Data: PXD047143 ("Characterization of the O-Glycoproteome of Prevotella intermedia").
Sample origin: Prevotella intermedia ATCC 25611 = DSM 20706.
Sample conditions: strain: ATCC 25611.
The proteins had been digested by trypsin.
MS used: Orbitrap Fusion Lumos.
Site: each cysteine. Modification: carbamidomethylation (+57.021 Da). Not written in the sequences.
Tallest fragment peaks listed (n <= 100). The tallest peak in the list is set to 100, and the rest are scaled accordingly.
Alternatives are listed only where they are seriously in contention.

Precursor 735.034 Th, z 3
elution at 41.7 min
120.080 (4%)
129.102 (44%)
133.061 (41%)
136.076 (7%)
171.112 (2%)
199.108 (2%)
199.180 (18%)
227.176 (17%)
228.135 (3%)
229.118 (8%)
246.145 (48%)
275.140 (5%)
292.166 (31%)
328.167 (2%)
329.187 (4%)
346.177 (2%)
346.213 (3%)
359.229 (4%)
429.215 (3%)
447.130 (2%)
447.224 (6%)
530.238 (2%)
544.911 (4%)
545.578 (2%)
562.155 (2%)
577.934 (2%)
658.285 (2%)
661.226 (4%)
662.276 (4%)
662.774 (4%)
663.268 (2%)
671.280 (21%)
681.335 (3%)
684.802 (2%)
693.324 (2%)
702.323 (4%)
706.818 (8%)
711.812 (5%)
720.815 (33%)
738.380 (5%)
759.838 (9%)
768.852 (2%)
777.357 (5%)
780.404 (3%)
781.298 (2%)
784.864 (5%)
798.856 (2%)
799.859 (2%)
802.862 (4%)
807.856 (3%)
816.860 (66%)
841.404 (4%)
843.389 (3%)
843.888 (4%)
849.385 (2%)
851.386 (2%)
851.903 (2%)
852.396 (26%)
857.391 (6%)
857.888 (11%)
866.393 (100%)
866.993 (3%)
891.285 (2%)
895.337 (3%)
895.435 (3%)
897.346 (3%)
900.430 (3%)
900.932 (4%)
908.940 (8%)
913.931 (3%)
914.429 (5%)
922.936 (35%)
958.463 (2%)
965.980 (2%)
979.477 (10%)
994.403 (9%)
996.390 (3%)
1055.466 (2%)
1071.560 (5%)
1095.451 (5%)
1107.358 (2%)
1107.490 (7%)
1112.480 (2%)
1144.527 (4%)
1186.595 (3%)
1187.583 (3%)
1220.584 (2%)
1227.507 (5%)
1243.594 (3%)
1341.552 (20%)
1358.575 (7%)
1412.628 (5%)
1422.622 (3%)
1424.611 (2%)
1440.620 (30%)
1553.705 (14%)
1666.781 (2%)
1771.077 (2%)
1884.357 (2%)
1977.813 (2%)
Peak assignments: y1 at 133.061, y2 at 246.145, y3 at 359.229, b2 at 292.166, b6 at 738.380, b9 at 1071.560, b10 at 1186.595, b12^2 at 702.323, b13^2 at 759.838, b14^2 at 816.860, b15^2 at 866.393, b16^2 at 922.936, b17^2 at 979.477, y2-H2O at 228.135, y2-NH3 at 229.118, b2-NH3 at 275.140, b12-H2O^2 at 693.324, b14-H2O^2 at 807.856, b15-H2O^2 at 857.391, b15-NH3^2 at 857.888, b16-H2O^2 at 913.931, b16-NH3^2 at 914.429, int(PT-CO) at 171.112, int(PT) at 199.108, int(II-CO) at 199.180, int(II) at 227.176, int(PTF-H2O) at 328.167, int(PTF) at 346.177, int(CGDN) at 447.130, int(PTFT) at 447.224, int(PTFTPH) at 681.335, imm(F) at 120.080, imm(Y) at 136.076
Hits:
1) YKPTFTPHVDCGDNVIIIN | 99%
Mods: only the fixed ones | Monoisotopic mass: 2202.0779 Da | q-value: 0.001 | Protein's organism: Prevotella intermedia | Observed mass: 2202.080 Da | Order taken from the database: Y1-K2, P3-T6, P7-V9, C11-G12